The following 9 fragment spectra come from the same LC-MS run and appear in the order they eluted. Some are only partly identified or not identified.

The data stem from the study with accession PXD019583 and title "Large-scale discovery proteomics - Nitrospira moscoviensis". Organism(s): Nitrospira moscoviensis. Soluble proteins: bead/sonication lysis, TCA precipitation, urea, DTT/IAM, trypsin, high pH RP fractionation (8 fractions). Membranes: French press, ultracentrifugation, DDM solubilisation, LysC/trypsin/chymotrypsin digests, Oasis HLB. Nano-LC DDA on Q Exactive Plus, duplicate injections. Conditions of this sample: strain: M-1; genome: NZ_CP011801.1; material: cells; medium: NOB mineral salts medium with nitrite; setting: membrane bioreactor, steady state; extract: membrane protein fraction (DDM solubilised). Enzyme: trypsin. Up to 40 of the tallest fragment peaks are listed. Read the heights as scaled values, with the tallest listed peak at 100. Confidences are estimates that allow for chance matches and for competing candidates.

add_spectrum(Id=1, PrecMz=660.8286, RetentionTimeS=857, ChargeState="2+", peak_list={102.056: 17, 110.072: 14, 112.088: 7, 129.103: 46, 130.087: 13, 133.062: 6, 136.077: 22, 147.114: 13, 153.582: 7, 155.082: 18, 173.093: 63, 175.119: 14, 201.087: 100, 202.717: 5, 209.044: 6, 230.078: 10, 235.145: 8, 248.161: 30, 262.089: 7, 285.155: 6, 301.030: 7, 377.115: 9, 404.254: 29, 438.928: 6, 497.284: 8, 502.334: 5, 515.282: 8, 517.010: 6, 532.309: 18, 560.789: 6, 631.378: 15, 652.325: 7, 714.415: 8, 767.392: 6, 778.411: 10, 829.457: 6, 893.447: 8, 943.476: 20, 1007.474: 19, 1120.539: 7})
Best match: AELNN(+0.98)M(+15.99)VQGVTK (probable, 90%) / AELN(+0.98)NM(+15.99)VQGVTK (outside chance, 10%)
Calculated monoisotopic mass: 1319.6391 Da
Explained intensity: 70%
Residues the ladder does not order: A1-E2, G9-V10
Peaks accounted for for the first candidate: 102.06 -> immonium E, 129.10 -> y1-H2O, 130.09 -> y1-NH3, 147.11 -> y1, 173.09 -> a2, 201.09 -> b2, 230.08 -> int(NN(+0.98)), 248.16 -> y2, 285.16 -> int(VQG), 377.12 -> int(NN(+0.98)M(+15.99)), 404.25 -> y4, 515.28 -> y5-NH3, 532.31 -> y5, 560.79 -> y10²⁺, 631.38 -> y6, 652.33 -> p-NH3²⁺, 714.42 -> y7-CH4SO, 778.41 -> y7, 893.45 -> y8, 1007.47 -> y9

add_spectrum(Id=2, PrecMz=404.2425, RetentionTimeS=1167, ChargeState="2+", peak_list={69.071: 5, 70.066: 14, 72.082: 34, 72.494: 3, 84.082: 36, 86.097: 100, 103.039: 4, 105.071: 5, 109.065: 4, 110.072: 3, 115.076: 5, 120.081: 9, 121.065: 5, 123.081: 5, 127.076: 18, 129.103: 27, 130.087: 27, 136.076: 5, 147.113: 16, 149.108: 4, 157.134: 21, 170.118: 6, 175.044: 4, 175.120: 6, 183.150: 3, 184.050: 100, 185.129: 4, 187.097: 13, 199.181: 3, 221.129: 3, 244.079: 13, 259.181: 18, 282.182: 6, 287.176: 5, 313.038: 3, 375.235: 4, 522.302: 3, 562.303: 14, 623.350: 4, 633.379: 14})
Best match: KGTFQVK (outside chance, 30%) / something else (favoured, 70%)
Peaks accounted for: 72.08 -> immonium V, 84.08 -> immonium K-NH3, 120.08 -> immonium F, 129.10 -> y1-H2O, 130.09 -> y1-NH3, 147.11 -> y1, 259.18 -> a3, 287.18 -> b3, 562.30 -> b5

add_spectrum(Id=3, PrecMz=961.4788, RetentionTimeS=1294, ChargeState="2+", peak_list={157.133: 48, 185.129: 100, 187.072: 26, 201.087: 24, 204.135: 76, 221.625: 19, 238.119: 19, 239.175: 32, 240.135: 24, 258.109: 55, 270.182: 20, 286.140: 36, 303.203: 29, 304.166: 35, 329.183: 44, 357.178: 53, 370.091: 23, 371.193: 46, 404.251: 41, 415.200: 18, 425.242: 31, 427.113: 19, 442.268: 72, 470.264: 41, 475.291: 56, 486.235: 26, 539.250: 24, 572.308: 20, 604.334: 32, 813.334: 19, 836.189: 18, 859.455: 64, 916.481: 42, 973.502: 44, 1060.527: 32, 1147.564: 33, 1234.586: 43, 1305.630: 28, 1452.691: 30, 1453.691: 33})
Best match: none found

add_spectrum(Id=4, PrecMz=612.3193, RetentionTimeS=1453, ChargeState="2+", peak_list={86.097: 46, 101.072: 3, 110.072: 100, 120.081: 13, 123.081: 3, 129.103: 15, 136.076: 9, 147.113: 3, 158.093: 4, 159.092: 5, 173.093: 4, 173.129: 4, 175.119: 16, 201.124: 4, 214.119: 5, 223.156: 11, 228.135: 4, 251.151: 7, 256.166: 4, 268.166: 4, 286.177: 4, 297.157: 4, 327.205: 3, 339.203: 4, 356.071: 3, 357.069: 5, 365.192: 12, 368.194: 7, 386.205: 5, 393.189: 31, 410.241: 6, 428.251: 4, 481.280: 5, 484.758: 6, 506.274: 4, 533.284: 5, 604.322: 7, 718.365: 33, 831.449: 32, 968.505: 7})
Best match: (+27.99)-NLHINAWATR (favoured, 80%) / something else (outside chance, 20%)
Peaks accounted for: 86.10 -> immonium L/I, 110.07 -> immonium H, 158.09 -> y1-NH3, 159.09 -> immonium W, 173.09 -> int(AT), 175.12 -> y1, 223.16 -> int(LH-CO), 228.14 -> a2, 251.15 -> int(LH), 365.19 -> a3, 393.19 -> b3, 484.76 -> y8²⁺, 506.27 -> b4, 533.28 -> y4, 604.32 -> y5, 718.37 -> y6, 831.45 -> y7, 968.51 -> y8

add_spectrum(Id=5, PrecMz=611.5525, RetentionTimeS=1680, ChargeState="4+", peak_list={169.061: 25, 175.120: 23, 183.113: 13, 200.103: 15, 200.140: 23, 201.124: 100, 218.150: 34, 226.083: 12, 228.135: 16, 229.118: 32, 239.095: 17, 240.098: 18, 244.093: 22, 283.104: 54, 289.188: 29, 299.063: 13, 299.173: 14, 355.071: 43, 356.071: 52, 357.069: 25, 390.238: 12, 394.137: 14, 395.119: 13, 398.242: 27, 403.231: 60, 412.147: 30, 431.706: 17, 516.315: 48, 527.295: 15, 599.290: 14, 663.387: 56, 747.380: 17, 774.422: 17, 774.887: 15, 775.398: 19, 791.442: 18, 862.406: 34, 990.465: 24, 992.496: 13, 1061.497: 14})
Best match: DLIQAHQWYNLAGAN(+0.98)GYHAATK (probable, 90%)
Calculated monoisotopic mass: 2442.1717 Da
Explained intensity: 31%
Residues the ladder does not order: D1-L2, I3-W8, Y9-L11, G13-A14, G16-Y17, A19-K22
Peaks accounted for: 200.10 -> int(AGA), 201.12 -> a2, 229.12 -> b2, 244.09 -> int(GAN(+0.98)), 299.17 -> int(NLA), 390.24 -> y4, 431.71 -> y8²⁺, 527.30 -> y5, 747.38 -> y7, 862.41 -> y8, 990.47 -> y10, 992.50 -> b8, 1061.50 -> y11

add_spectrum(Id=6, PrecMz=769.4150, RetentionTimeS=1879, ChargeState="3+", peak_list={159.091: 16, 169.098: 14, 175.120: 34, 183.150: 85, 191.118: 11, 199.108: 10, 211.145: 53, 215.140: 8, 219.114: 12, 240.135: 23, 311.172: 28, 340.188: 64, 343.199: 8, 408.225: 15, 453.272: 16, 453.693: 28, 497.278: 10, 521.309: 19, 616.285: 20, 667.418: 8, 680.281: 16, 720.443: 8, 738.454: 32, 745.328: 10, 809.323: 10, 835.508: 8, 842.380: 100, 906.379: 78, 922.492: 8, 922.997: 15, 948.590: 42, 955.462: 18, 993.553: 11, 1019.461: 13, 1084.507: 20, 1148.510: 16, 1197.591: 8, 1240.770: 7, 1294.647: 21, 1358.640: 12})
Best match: LKSVPAAAPIPIELPEGM(+15.99)WDR (secure, 98%)
Calculated monoisotopic mass: 2305.2140 Da
Explained intensity: 73%
Termini: one end was not made by the enzyme
Residues the ladder does not order: L1-A7, P11-I12, G17-D20
Peaks accounted for: 159.09 -> immonium W, 175.12 -> y1, 240.14 -> int(PAA), 311.17 -> int(PAAA), 340.19 -> int(PIE), 408.23 -> int(PAAAP), 453.27 -> int(IPIE), 453.69 -> y7²⁺, 521.31 -> int(PAAAPI), 616.29 -> y5-CH4SO, 667.42 -> b7, 680.28 -> y5, 720.44 -> b8-H2O, 738.45 -> b8, 745.33 -> y6-CH4SO, 809.32 -> y6, 835.51 -> b9, 842.38 -> y7-CH4SO, 906.38 -> y7, 948.59 -> b10, 955.46 -> y8-CH4SO, 1019.46 -> y8, 1084.51 -> y9-CH4SO, 1148.51 -> y9, 1197.59 -> y10-CH4SO, 1294.65 -> y11-CH4SO, 1358.64 -> y11

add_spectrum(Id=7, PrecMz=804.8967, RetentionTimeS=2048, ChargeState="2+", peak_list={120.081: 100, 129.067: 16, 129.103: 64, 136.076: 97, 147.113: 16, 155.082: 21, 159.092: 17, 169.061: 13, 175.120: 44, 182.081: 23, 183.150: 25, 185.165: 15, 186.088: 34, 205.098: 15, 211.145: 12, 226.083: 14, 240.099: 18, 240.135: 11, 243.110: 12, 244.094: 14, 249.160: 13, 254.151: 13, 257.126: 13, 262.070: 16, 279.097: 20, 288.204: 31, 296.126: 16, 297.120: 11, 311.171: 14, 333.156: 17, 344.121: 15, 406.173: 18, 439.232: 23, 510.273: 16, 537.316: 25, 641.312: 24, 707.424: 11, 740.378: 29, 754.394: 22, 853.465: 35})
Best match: IPGVGQAMVFGQQNY (probable, 85%) / something else (outside chance, 15%)
Calculated monoisotopic mass: 1607.7766 Da
Explained intensity: 48%
Termini: one end was not made by the enzyme
Residues the ladder does not order: I1-P2, G3-M8, F10-Q13
Peaks accounted for: 120.08 -> immonium F, 136.08 -> immonium Y, 182.08 -> y1, 183.15 -> a2, 211.15 -> b2, 254.15 -> int(PGV), 257.13 -> int(GQA), 279.10 -> y2-NH3, 296.13 -> y2, 311.17 -> int(PGVG), 333.16 -> int(FGQ), 406.17 -> y3-H2O, 439.23 -> int(PGVGQ), 510.27 -> int(PGVGQA), 754.39 -> b8, 853.47 -> b9

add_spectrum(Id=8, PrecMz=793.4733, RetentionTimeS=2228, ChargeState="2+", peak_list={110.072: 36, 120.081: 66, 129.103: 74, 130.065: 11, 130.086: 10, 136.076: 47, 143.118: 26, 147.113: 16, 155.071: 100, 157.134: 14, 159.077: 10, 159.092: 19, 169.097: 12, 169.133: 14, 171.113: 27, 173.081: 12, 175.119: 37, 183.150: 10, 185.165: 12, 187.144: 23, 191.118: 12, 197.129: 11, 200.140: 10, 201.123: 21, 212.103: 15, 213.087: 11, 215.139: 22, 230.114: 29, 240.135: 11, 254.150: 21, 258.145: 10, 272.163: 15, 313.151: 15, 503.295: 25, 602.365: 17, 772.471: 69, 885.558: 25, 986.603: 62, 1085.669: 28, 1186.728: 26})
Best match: GLTQTVTLGIVSALGR (secure, 99%)
Calculated monoisotopic mass: 1584.9199 Da
Explained intensity: 39%
Termini: one end was not made by the enzyme
Residues the ladder does not order: G1-L2, G9-I10, S12-G15
Peaks accounted for: 143.12 -> a2, 171.11 -> b2, 175.12 -> y1, 240.14 -> int(VSA-H2O), 254.15 -> b3-H2O, 258.15 -> int(VSA), 272.16 -> b3, 503.30 -> y5, 602.37 -> y6, 772.47 -> y8, 885.56 -> y9, 986.60 -> y10, 1085.67 -> y11, 1186.73 -> y12

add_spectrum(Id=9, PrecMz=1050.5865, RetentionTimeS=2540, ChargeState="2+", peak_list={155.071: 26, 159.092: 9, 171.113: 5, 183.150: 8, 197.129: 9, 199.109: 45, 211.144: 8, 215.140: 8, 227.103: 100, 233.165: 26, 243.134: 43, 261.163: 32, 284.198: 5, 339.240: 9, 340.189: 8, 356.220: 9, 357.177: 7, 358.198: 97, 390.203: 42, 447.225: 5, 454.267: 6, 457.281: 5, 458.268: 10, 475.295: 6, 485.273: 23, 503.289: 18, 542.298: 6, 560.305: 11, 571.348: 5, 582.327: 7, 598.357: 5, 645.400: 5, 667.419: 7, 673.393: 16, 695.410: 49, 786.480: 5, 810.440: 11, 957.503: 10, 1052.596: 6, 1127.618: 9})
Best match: FLEILGIFDPLKDAGLPEL (probable, 90%)
Calculated monoisotopic mass: 2099.1554 Da
Explained intensity: 76%
Termini: one end was not made by the enzyme
Residues the ladder does not order: F1-L2, L5-G6, F8-D9, P10-L16, P17-L19
Peaks accounted for: 171.11 -> int(LG), 183.15 -> int(PL-CO), 199.11 -> int(PE-CO), 211.14 -> int(PL), 227.10 -> int(PE), 233.17 -> a2, 243.13 -> y2-H2O, 261.16 -> b2, 284.20 -> int(ILG), 339.24 -> int(PLK), 340.19 -> y3-H2O, 356.22 -> int(LEI), 357.18 -> int(DAGL), 358.20 -> y3, 390.20 -> b3, 454.27 -> int(DPLK), 475.30 -> a4, 485.27 -> b4-H2O, 503.29 -> b4, 582.33 -> int(PLKDAG), 598.36 -> b5-H2O, 645.40 -> a6, 673.39 -> b6, 786.48 -> b7, 1052.60 -> y10, 1127.62 -> b10-H2O